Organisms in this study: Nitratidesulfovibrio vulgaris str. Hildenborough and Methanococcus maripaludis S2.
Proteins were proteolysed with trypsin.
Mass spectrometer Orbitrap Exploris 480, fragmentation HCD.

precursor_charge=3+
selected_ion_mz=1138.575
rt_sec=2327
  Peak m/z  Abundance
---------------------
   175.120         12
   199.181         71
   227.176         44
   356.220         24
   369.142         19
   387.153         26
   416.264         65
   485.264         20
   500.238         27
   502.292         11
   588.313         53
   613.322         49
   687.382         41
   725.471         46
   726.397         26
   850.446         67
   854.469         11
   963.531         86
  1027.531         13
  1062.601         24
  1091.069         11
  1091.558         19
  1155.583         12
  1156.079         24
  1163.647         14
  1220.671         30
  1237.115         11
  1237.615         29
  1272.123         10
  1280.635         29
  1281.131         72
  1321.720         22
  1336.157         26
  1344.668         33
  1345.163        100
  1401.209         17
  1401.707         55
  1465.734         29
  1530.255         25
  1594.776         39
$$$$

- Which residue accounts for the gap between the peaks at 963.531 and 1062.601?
  Observed 99.070, residue mass 99.068, matched to valine (V).

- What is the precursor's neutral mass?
  Neutral mass: 3412.703 Da; formula: (m/z − 1.00728) × 3.

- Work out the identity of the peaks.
  y1 (175.120), y4 (416.264), y6 (588.313), y7 (687.382), y8 (850.446), y9 (963.531), y10 (1062.601), y11 (1163.647), y12 (1220.671), y13 (1321.720), y21^2+ (1155.583), y22^2+ (1237.115), y23^2+ (1280.635), y24^2+ (1344.668), y25^2+ (1401.209), b2 (227.176), b3 (356.220), b4 (485.264), b5 (613.322), b7 (854.469), y23-NH3^2+ (1272.123), y24-NH3^2+ (1336.157), a2 (199.181), internal-EEQ-H2O (369.142), internal-EEQ (387.153), internal-IEEQ (500.238), y21^2+ 13C (1156.079), y22^2+ 13C (1237.615), y23^2+ 13C (1281.131), y24^2+ 13C (1345.163)

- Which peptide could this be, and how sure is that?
  * IIEEQIQSYEQRVEMSETGTVLYVGDGIAR [0.99]

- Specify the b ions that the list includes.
  b2, b3, b4, b5 and b7.

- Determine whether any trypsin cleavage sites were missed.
  1 (after R12).

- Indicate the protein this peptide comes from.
  ATP synthase subunit alpha (atpA, Q72E02, Nitratidesulfovibrio vulgaris), residues 11 to 40.

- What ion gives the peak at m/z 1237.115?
  m/z 1237.115 represents y22^2+, namely the last 22 residues (YEQRVEMSETGTVLYVGDGIAR), charge 2+.